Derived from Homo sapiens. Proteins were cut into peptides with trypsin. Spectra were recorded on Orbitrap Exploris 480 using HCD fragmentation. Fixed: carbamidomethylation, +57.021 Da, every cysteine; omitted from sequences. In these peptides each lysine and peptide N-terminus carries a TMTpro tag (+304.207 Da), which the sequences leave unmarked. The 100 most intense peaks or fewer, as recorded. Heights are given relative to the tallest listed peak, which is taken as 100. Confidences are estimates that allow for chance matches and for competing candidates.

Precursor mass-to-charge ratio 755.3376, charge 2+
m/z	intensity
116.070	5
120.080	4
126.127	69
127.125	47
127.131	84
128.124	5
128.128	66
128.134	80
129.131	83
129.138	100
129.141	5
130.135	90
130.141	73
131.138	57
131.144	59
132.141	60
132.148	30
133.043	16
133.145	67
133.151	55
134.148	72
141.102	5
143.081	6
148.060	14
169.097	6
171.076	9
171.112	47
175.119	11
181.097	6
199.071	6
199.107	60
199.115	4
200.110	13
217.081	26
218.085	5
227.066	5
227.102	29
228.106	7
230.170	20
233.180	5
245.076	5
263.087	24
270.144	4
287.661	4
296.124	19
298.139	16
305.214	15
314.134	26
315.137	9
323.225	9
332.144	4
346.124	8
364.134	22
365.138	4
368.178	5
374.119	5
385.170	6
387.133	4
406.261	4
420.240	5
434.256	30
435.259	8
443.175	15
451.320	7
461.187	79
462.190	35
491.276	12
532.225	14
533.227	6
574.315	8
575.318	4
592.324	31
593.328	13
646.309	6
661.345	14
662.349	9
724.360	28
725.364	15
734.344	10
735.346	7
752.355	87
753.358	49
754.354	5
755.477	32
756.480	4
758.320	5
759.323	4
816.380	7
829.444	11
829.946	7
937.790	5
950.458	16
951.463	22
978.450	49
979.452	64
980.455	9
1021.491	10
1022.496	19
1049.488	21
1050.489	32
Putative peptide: EGTCPEAPTDE
ID confidence: high, 99%
PTMs: only the fixed ones
Theoretical neutral mass: 1508.6625 Da
Intensity explained: 77%
Protein match: Serotransferrin (TF, P02787)
Location: 347-357
Stretches of unproven order: P5-E6
Peak annotations:
- 126.127: reporter ion
- 127.125: reporter ion
- 127.131: reporter ion
- 128.124: reporter ion
- 128.128: reporter ion
- 128.134: reporter ion
- 129.131: reporter ion
- 129.138: reporter ion
- 129.141: reporter ion
- 130.135: reporter ion
- 130.141: reporter ion
- 131.138: reporter ion
- 131.144: reporter ion
- 132.141: reporter ion
- 132.148: reporter ion
- 133.043: imm C(cam)
- 133.145: reporter ion
- 133.151: reporter ion
- 134.148: reporter ion
- 148.060: y1
- 245.076: y2-H2O
- 263.087: y2
- 270.144: int APT
- 296.124: int PTD-H2O
- 298.139: int PEA
- 305.214: tag ion
- 314.134: int PTD
- 315.137: int PTD M+1
- 346.124: y3-H2O
- 364.134: y3
- 365.138: y3 M+1
- 385.170: int APTD
- 387.133: int CPE
- 406.261: a1
- 434.256: b1
- 435.259: b1 M+1
- 443.175: y4-H2O
- 461.187: y4
- 462.190: y4 M+1
- 491.276: b2
- 532.225: y5
- 533.227: y5 M+1
- 574.315: b3-H2O
- 575.318: b3-H2O M+1
- 592.324: b3
- 593.328: b3 M+1
- 724.360: a4
- 725.364: a4 M+1
- 734.344: b4-H2O
- 735.346: b4-H2O M+1
- 752.355: b4
- 753.358: b4 M+1
- 758.320: y7
- 759.323: y7 M+1
- 950.458: a6
- 978.450: b6
- 1021.491: a7
- 1049.488: b7